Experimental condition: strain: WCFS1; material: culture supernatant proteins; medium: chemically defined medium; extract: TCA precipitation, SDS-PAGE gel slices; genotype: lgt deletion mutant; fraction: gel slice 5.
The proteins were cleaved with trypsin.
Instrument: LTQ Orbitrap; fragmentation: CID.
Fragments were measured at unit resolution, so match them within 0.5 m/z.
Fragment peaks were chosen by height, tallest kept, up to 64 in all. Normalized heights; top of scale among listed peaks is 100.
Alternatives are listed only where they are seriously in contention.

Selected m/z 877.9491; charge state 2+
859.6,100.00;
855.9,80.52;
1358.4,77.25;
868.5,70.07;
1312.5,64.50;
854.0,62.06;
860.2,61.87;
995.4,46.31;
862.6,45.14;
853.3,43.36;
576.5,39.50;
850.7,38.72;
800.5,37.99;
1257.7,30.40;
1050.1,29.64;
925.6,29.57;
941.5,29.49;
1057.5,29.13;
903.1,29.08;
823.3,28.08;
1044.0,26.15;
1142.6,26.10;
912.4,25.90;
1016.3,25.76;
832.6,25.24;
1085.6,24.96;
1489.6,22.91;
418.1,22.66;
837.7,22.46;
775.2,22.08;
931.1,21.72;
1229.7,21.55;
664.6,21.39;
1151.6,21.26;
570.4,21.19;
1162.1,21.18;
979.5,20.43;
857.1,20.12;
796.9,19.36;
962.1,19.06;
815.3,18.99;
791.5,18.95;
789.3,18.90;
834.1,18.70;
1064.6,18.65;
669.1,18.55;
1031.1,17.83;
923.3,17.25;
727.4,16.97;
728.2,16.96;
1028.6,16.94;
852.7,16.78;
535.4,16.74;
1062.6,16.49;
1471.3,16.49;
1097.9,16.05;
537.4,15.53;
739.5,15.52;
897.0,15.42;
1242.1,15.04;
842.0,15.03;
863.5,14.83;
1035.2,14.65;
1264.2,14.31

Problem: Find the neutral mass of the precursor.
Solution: Mass (neutral) 1753.884 Da, computed as (m/z − 1.00728) × 2.

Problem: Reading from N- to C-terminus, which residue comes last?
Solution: Lysine [K].

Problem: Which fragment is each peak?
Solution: 1358.4 (y(13)), 868.5 (prec-H2O 2+), 576.5 (y(6)), 1257.7 (y(12)), 941.5 (y(9)), 1142.6 (y(11)), 1489.6 (b(15)-H2O), 418.1 (y(4)), 727.4 (b(7)), 1028.6 (y(10)), 739.5 (y(7))

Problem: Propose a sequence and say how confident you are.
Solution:
1) VAILTDNSSDYGTGLTK: almost certain, 99%

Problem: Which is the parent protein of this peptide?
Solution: Branched-chain amino acid ABC transporter,substrate binding protein (livA, F9USB7), residues 188 to 204.